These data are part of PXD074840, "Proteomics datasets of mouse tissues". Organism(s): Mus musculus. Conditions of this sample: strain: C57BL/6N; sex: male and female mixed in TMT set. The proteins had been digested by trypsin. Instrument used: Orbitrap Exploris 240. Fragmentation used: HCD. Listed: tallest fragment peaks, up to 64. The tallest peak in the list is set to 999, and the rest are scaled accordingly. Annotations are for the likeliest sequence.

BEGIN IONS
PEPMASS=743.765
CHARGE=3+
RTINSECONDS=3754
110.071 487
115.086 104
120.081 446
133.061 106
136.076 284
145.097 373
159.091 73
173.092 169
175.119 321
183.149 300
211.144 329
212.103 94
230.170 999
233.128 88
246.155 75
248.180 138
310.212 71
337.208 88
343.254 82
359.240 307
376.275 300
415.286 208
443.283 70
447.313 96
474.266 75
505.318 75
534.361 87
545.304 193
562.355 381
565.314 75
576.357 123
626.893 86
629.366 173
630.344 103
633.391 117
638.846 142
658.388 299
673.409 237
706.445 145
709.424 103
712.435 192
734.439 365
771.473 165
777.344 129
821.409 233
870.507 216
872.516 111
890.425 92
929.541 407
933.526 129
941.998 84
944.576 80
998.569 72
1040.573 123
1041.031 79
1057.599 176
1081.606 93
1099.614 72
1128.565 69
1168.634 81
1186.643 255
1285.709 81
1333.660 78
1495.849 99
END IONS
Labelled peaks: 175.119 is y1, 246.155 is y2, 359.240 is y3, 474.266 is y4, 545.304 is y5, 658.388 is y6, 771.473 is y7, 872.516 is y8, 929.541 is y9, 1057.599 is y10, 1186.643 is y11, 1285.709 is y12, 1495.849 is y14, 173.092 is b2, 734.439 is b5, 944.576 is b7, 1040.573 is y10-NH3, 1168.634 is y11-H2O, 145.097 is a2, 706.445 is a5, 310.212 is internal PLV, 562.355 is internal FGK(+229.16), 633.391 is internal AFGK(+229.16), 120.081 is imm. F, 230.170 is intact tag
Top hit: TAFGK(+229.16)PLVEQGTILADIAR [99%]
Modified residues: a TMT 6/10/11-plex tag on K5
Elemental formula: C98[13C]4H170N25[15N]O29
Theoretical neutral mass: 2228.2732 Da
Share of listed intensity explained: 51%
Precursor neutral mass: 2228.273 Da
Order taken from the database: T1-A2, F3-K5, P6-L7